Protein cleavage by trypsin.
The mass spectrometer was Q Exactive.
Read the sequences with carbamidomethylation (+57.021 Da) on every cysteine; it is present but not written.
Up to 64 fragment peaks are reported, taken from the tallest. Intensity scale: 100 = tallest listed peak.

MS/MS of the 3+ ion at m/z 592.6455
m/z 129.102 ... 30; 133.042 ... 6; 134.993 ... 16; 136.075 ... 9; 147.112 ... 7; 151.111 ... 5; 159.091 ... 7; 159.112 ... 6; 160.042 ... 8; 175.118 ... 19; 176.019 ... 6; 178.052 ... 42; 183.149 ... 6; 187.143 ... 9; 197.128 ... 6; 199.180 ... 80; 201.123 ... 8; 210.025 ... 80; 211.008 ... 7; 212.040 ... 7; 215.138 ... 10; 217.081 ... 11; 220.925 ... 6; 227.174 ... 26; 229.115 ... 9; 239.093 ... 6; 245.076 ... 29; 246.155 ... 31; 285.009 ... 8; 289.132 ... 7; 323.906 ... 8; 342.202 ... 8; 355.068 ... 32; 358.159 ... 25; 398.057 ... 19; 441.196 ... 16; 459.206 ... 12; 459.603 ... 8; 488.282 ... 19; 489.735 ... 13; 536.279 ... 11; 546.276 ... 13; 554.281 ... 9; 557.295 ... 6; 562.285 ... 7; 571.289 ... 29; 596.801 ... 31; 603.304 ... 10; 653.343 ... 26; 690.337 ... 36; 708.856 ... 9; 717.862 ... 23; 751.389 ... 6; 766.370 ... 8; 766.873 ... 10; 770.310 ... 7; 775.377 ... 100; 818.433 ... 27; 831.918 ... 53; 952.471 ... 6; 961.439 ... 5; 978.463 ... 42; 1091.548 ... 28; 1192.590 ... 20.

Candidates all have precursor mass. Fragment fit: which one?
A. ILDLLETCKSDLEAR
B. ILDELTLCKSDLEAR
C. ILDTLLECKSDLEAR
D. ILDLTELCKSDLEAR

Select B (ILDELTLCKSDLEAR). Matched b and y ions: 13 for A, 18 for B, 13 for C and 15 for D.

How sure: 99%
Interpreted peaks:
175.118: y1+ +R
246.155: y2+ +A
488.282: y4+ +LE
603.304: y5+ +D
690.337: y6+ +S
818.433: y7+ +K
978.463: y8+ +C
489.735: y8++
1091.548: y9+ +L
546.276: y9++
1192.590: y10+ +T
596.801: y10++
653.343: y11++ +L
717.862: y12++ +E
775.377: y13++ +D
831.918: y14++ +L
227.174: b2+ +IL
342.202: b3+ +D
961.439: y8-NH3+
708.856: y12-H2O++
766.370: y13-H2O++
199.180: a2+
187.143: int LT-CO
197.128: int LT-H2O
201.123: int LD-CO
215.138: int LT
217.081: int DE-CO
229.115: int LD
245.076: int DE
289.132: int CK
358.159: int LDE
459.206: int DELT
133.042: immonium C(cam)
766.873: y13-H2O++ 13C